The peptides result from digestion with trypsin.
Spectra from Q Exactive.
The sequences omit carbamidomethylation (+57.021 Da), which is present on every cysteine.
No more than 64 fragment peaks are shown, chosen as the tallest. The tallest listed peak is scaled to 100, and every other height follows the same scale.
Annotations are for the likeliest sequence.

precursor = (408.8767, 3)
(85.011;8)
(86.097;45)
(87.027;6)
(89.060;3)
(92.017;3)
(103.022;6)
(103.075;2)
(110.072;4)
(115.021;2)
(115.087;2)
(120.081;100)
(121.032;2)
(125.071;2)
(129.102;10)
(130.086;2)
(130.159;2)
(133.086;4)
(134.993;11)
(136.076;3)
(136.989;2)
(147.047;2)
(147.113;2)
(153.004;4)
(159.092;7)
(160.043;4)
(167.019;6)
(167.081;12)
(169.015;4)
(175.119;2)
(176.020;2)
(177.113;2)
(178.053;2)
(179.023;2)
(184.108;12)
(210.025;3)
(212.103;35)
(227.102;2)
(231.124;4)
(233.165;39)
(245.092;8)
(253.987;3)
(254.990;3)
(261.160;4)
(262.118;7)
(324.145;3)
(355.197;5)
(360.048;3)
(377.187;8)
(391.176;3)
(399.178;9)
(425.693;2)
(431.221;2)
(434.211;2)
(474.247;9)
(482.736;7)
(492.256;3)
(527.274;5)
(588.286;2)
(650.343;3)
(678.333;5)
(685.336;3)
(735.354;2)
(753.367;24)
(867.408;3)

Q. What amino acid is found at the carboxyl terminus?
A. G = glycine.

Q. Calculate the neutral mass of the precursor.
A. Result 1223.608 Da; calc: (m/z − 1.00728) × 3.

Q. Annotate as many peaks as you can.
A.
262.118 → y2 +WG
399.178 → y3 +H
527.274 → y4 +K
753.367 → y6 +PE
377.187 → y6^2+
867.408 → y7 +N
434.211 → y7^2+
482.736 → y8^2+ +P
261.160 → b2 +FL
735.354 → y6-H2O
425.693 → y7-NH3^2+
233.165 → a2
184.108 → internal-PN-CO
212.103 → internal-PN
227.102 → internal-PE
324.145 → internal-HW
355.197 → internal-PEK
492.256 → internal-PEKH
678.333 → internal-PEKHW
86.097 → immonium L/I
110.072 → immonium H
120.081 → immonium F
159.092 → immonium W

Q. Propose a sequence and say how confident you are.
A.
#1 FLPNPEKHWG [99%]

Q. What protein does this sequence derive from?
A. tRNA (guanine(26)-N(2))-dimethyltransferase (LOC104248195, A0A1U7YF24, Nicotiana sylvestris), residues 534 to 543; number of other genes with the same peptide: 1.

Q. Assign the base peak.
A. The ion immonium F gives the peak at m/z 120.081; it corresponds to the immonium ion of phenylalanine.

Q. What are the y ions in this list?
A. y2, y3, y4, y6, y7 and y8.